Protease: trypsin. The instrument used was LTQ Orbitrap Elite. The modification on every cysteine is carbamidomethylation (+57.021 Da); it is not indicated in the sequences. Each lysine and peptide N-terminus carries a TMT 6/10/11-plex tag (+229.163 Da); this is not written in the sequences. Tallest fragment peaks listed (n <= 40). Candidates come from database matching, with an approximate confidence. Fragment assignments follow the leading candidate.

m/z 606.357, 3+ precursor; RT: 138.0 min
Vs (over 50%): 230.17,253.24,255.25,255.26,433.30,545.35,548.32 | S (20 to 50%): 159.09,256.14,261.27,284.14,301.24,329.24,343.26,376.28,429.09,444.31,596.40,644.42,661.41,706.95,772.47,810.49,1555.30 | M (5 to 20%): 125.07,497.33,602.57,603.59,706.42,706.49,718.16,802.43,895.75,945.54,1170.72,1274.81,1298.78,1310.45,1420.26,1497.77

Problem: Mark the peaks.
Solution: 159.09 immonium W, 230.17 whole tag, 343.26 b1, 376.28 y1, 433.30 y2, 444.31 b2, 545.35 b3, 548.32 y3, 644.42 b4, 661.41 y4, 772.47 b5

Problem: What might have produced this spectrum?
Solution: ITTVQTPWLDGK, 0.99

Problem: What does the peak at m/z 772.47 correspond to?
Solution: The peak at m/z 772.47 is the ion b5, which here means the first 5 residues (ITTVQ), charge 1+.

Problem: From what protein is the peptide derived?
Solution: Peptidyl-prolyl cis-trans isomerase (A0A3Q2C785), residues 154 to 165.